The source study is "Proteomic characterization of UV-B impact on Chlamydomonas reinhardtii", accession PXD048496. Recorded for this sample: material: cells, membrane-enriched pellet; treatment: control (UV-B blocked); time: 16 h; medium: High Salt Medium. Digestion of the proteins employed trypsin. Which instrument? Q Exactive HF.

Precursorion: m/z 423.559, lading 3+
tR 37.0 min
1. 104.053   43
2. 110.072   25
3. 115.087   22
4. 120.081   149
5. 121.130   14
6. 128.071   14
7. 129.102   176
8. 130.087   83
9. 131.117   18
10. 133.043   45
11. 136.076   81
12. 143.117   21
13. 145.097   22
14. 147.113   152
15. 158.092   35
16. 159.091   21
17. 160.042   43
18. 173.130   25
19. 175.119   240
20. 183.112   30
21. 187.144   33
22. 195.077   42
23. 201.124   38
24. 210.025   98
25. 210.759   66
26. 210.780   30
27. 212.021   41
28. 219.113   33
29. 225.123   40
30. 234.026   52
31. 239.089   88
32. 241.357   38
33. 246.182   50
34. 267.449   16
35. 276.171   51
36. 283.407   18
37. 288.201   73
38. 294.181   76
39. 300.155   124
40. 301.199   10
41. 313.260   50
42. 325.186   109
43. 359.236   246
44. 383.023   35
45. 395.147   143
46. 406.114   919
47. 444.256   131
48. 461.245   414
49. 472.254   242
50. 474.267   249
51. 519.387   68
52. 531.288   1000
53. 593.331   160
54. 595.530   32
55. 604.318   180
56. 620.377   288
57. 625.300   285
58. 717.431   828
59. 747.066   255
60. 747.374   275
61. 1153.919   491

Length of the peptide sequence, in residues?
Peptide length = 11 residues.

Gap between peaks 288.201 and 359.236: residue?
Gap of 71.035 observed, consistent with residue mass 71.037 for alanine (A).

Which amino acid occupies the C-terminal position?
The residue is arginine (R).

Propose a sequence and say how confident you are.
FKYADIGDALR
Probability correct: 0.99

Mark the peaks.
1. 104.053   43 ?
2. 110.072   25 ?
3. 115.087   22 ?
4. 120.081   149 imm. F
5. 121.130   14 ?
6. 128.071   14 ?
7. 129.102   176 ?
8. 130.087   83 ?
9. 131.117   18 ?
10. 133.043   45 ?
11. 136.076   81 imm. Y
12. 143.117   21 ?
13. 145.097   22 ?
14. 147.113   152 ?
15. 158.092   35 y1-NH3
16. 159.091   21 ?
17. 160.042   43 ?
18. 173.130   25 ?
19. 175.119   240 y1
20. 183.112   30 ?
21. 187.144   33 ?
22. 195.077   42 ?
23. 201.124   38 ?
24. 210.025   98 ?
25. 210.759   66 ?
26. 210.780   30 ?
27. 212.021   41 ?
28. 219.113   33 ?
29. 225.123   40 ?
30. 234.026   52 ?
31. 239.089   88 ?
32. 241.357   38 ?
33. 246.182   50 ?
34. 267.449   16 ?
35. 276.171   51 b2
36. 283.407   18 ?
37. 288.201   73 y2
38. 294.181   76 ?
39. 300.155   124 ADI internal
40. 301.199   10 ?
41. 313.260   50 ?
42. 325.186   109 ?
43. 359.236   246 y3
44. 383.023   35 ?
45. 395.147   143 ?
46. 406.114   919 ?
47. 444.256   131 ?
48. 461.245   414 ?
49. 472.254   242 ?
50. 474.267   249 y4
51. 519.387   68 ?
52. 531.288   1000 y5
53. 593.331   160 ?
54. 595.530   32 ?
55. 604.318   180 ?
56. 620.377   288 ?
57. 625.300   285 b5
58. 717.431   828 ?
59. 747.066   255 ?
60. 747.374   275 ?
61. 1153.919   491 ?

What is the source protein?
Uncharacterized protein (CHLRE_05g233305v5, A0A2K3DRU1), residues 373 to 383.